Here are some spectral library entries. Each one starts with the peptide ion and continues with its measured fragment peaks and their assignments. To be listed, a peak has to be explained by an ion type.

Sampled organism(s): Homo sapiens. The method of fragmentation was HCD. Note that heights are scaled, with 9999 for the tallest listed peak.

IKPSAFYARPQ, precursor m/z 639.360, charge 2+
131.0822 424 <SA-CO internal>;
157.0982 340 <PS-CO internal>;
159.0773 306 <SA internal>;
167.0825 269 <PS-H2O internal>;
185.0937 623 <PS internal>;
225.1604 110 <b2-NH3>;
238.1199 774 <PSA-H2O internal>;
242.1883 1057 <b2>;
244.1312 451 <y2>;
256.1320 639 <PSA internal>;
400.2316 124 <y3>;
403.2002 154 <PSAF internal>;
471.2714 667 <y4>;
509.7620 124 <y9-H2O++>;
518.7686 3176 <y9++>;
582.8173 948 <y10++>;
634.3351 1474 <y5>;
781.4062 1542 <y6>;
852.4417 1542 <y7>;
939.4752 2101 <y8>;
1018.5206 139 <y9-H2O>;
1036.5293 9999 <y9>
How sure: very high, 99%

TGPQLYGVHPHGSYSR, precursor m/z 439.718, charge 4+
101.0713 1802 <Q immonium>;
110.0715 9999 <H immonium>;
127.0866 1544 <GP-CO internal>;
131.0814 1782 <a2>;
136.0755 9247 <Y immonium>;
155.0811 961 <GP internal>;
158.0918 666 <y1-NH3>;
159.0763 1117 <b2>;
175.1188 2702 <y1>;
198.1217 558 <PQ-CO internal>;
226.1181 3264 <PQ internal>;
235.1188 2829 <HP internal>;
245.1257 482 <y2-NH3>;
262.1507 666 <y2>;
283.1399 632 <GPQ internal>;
294.1544 1288 <GVH internal>;
339.2030 614 <PQL internal>;
353.6662 1388 <y6++>;
366.1770 460 <y10+++>;
384.1855 650 <b4>;
393.1835 678 <y7-H2O++>;
402.1932 1235 <y7++>;
425.2106 808 <y3>;
457.2180 788 <YGVH internal>;
461.7166 1576 <y8-H2O++>;
470.7241 610 <y8++>;
512.2450 743 <y4>;
548.7670 1352 <y10++>;
569.2664 2824 <y5>;
630.2934 1243 <y11++>;
706.3240 1720 <y6>;
785.3581 656 <y7-H2O>;
803.3759 7323 <y7>;
940.4351 680 <y8>
How sure: very high, 99%